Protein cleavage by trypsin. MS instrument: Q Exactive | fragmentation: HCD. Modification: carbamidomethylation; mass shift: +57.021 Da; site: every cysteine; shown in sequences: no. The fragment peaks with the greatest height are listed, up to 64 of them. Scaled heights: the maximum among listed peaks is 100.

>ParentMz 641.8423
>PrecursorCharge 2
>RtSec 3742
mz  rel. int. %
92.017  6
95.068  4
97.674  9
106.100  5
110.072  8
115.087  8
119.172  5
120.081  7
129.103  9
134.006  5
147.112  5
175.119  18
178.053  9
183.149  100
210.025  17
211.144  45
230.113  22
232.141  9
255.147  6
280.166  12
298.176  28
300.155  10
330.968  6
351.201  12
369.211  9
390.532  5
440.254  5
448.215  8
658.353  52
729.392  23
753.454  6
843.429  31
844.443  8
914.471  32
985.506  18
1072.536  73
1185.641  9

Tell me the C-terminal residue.
Residue: arginine (R).

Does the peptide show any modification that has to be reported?
Nope.

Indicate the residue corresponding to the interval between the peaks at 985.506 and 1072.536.
A residue mass of 87.032, that of serine (S), matches the observed gap of 87.030.

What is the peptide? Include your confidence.
PLSAANAPISEGR
Match confidence: 0.99

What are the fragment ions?
175.12: y1, 183.15: a2, 211.14: b2, 230.11: internal-SAA, 232.14: y2, 280.17: b3-H2O, 298.18: b3, 351.20: b4-H2O, 369.21: b4, 440.25: b5, 448.22: y4, 658.35: y6, 729.39: y7, 843.43: y8, 914.47: y9, 985.51: y10, 1072.54: y11

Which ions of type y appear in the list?
y1, y2, y4, y6, y7, y8, y9, y10 and y11.

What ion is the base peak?
The m/z 183.149 peak is a2, meaning the first 2 residues (PL), charge 1+, minus CO.

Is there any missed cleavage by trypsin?
No missed sites.